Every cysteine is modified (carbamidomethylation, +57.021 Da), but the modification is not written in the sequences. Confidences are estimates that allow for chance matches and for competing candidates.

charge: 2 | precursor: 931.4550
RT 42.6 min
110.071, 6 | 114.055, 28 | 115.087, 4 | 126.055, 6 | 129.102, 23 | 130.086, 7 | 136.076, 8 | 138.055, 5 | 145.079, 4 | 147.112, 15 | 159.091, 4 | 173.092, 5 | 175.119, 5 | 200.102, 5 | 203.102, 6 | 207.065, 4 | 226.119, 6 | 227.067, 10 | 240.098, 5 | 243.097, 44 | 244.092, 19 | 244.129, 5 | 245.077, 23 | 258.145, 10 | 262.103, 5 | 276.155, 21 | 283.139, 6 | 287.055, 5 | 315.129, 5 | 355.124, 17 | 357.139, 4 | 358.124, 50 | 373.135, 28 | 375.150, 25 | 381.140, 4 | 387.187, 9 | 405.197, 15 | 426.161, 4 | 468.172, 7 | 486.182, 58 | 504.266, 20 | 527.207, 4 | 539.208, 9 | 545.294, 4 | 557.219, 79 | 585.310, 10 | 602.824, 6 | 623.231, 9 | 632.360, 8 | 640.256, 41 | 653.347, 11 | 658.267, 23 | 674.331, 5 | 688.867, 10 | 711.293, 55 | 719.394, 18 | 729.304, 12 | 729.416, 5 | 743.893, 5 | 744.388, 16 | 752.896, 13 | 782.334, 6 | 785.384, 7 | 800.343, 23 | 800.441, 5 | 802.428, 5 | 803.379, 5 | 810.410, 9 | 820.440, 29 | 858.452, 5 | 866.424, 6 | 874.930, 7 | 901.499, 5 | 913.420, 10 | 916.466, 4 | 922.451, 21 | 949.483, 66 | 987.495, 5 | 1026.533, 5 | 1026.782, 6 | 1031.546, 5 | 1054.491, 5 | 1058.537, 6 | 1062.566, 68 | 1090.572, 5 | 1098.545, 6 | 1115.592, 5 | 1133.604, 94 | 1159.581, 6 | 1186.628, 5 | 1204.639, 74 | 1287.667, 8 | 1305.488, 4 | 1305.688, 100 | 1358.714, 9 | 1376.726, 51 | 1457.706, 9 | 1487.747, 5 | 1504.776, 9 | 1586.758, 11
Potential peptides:
#1 (ac)-AEDQATAAIETSKVEEK (0.99)
Modified residues: acetylation on the N-terminus; Monoisotopic mass: 1860.8953 Da; Precursor error: +0.1 ppm; Matched intensity: 85%; Cleavages seen: 16 of 16; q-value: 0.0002; Protein: BnaA05g27200D protein (BnaA05g27200D, A0A078F604); Location: 2-18; Organism: Brassica napus; Measured neutral mass: 1860.895 Da; Stretches of unproven order: none
Fragment matches: 114.055 b1, 129.102 y1-H2O, 130.086 y1-NH3, 147.112 y1, 173.092 internal AT, 200.102 internal QA, 226.119 internal ATA-H2O, 227.067 internal ED-H2O, 243.097 b2, 244.092 internal DQ, 244.129 internal ATA, 245.077 internal ED, 258.145 y2-H2O, 276.155 y2, 315.129 internal DQA, 355.124 internal EDQ-H2O, 358.124 b3, 373.135 internal EDQ, 387.187 y3-H2O, 405.197 y3, 468.172 b4-H2O, 486.182 b4, 504.266 y4, 539.208 b5-H2O, 557.219 b5, 602.824 y11^2, 632.360 y5, 640.256 b6-H2O, 653.347 y12^2, 658.267 b6, 688.867 y13^2, 711.293 b7-H2O, 719.394 y6, 729.304 b7, 743.893 y14-H2O^2, 744.388 y14-NH3^2, 752.896 y14^2, 782.334 b8-H2O, 800.343 b8, 802.428 y7-H2O, 810.410 y15^2, 820.440 y7, 866.424 y16-NH3^2, 874.930 y16^2, 913.420 b9, 922.451 prec-H2O^2, 949.483 y8, 1062.566 y9, 1115.592 y10-H2O, 1133.604 y10, 1186.628 y11-H2O, 1204.639 y11, 1287.667 y12-H2O, 1305.688 y12, 1358.714 y13-H2O, 1376.726 y13, 1457.706 b14, 1487.747 y14-NH3, 1504.776 y14, 1586.758 b15

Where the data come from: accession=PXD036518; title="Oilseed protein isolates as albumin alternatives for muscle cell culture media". Sample conditions: organism: Brassica napus; material: rapeseed protein isolate; extract: alkaline extraction, acid precipitation, soluble at pH 7.2, ultrafiltration 3 kDa. The peptides result from digestion with trypsin. The instrument was Orbitrap Exploris 480, and the fragmentation method was HCD.